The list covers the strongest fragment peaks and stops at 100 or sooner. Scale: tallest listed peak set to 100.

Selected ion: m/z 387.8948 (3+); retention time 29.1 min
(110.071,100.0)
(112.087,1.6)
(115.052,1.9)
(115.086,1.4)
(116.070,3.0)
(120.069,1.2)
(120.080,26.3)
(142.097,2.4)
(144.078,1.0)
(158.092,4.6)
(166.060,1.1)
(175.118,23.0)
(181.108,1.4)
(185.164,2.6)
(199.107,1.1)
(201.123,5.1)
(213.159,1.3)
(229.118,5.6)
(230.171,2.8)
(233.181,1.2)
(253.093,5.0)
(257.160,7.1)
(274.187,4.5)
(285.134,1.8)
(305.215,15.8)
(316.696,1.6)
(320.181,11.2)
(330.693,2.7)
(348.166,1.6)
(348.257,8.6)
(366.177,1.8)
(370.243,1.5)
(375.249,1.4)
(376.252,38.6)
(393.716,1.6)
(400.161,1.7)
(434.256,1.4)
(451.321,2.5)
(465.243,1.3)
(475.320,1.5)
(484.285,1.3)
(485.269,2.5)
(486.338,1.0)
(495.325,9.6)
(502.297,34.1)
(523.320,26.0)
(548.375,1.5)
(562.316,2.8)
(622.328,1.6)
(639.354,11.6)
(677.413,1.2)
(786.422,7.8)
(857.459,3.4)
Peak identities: imm. H = 110.071, imm. R-NH3 = 112.087, imm. F = 120.080, y1-NH3 = 158.092, y1 = 175.118, LV-CO internal = 185.164, DL-CO internal = 201.123, LV internal = 213.159, DL internal = 229.118, HD internal = 253.093, y2-NH3 = 257.160, y2 = 274.187, FH internal = 285.134, cleaved tag = 305.215, y5++ = 320.181, b3++ = 330.693, a1 = 348.257, HDL internal = 366.177, y3-NH3 = 370.243, b1 = 376.252, y6++ = 393.716, FHD internal = 400.161, HDLV internal = 465.243, y4-H2O = 484.285, y4-NH3 = 485.269, a2 = 495.325, y4 = 502.297, b2 = 523.320, y5-NH3 = 622.328, y5 = 639.354, y6 = 786.422
Possible identities:
* [TMTpro]-AFHDLVR: 95%
Mods: a TMTpro tag on the N-terminus
Formula: C47[13C]7H85N13[15N]2O13
Calculated monoisotopic mass: 1160.6627 Da
Intensity explained: 91%
Protein: Ras-related protein M-Ras (MRAS, O14807)
Residues the ladder does not order: D4-L5

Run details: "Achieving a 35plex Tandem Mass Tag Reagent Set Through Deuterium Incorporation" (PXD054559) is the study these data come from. Species sampled: Homo sapiens. Recorded for this sample: material: cells. Digestion enzyme: trypsin. The peptide ions were fragmented by HCD.